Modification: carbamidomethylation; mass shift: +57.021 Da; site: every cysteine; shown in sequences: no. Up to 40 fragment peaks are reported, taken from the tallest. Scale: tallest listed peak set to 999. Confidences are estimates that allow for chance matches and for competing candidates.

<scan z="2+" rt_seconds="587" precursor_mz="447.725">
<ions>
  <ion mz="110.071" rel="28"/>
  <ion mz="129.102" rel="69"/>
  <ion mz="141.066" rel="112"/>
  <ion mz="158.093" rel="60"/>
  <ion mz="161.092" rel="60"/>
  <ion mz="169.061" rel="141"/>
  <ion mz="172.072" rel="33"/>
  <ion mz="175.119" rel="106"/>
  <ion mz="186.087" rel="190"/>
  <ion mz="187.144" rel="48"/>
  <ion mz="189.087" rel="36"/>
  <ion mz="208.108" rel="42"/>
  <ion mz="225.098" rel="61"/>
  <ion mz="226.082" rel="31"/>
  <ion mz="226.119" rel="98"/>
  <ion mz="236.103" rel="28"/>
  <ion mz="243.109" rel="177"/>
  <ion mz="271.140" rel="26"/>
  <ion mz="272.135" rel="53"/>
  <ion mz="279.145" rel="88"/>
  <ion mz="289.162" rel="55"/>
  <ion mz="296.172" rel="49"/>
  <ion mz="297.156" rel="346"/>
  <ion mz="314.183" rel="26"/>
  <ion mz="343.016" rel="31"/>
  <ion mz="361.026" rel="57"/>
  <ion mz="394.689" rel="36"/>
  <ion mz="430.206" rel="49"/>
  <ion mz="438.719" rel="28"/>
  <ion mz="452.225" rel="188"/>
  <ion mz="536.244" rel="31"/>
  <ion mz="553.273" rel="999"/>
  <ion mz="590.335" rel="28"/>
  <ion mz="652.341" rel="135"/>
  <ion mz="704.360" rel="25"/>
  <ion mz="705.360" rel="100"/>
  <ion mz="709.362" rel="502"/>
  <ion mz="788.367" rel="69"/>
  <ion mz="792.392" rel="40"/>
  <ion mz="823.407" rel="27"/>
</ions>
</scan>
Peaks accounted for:
| m/z | ion |
|---|---|
| 175.12 | y1 |
| 289.16 | y2 |
| 452.23 | y3 |
| 553.27 | y4 |
| 652.34 | y5 |
| 709.36 | y6 |
| 823.41 | y7 |
| 186.09 | b2 |
| 243.11 | b3 |
| 272.14 | y2-NH3 |
| 536.24 | y4-NH3 |
| 169.06 | b2-NH3 |
| 225.10 | b3-H2O |
| 226.08 | b3-NH3 |
| 158.09 | a2 |
| 438.72 | p-H2O++ |
| 172.07 | int. NG |
| 271.14 | int. NGV |
Likeliest peptide: ANGVTYNR
ID confidence: 99%
Formula: C37H59N13O13
Monoisotopic mass: 893.4355 Da
Share of listed intensity explained: 66%
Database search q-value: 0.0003
Source protein: Large ribosomal subunit protein bL20 (rplT, A0A126YFK8)
Location: 71-78
Protein's organism: Streptomyces albidoflavus
Precursor neutral mass: 893.435 Da
Residues whose order the peaks leave open: none

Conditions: Proteolysis: trypsin. Fragmentation: HCD; instrument: Orbitrap Exploris 480.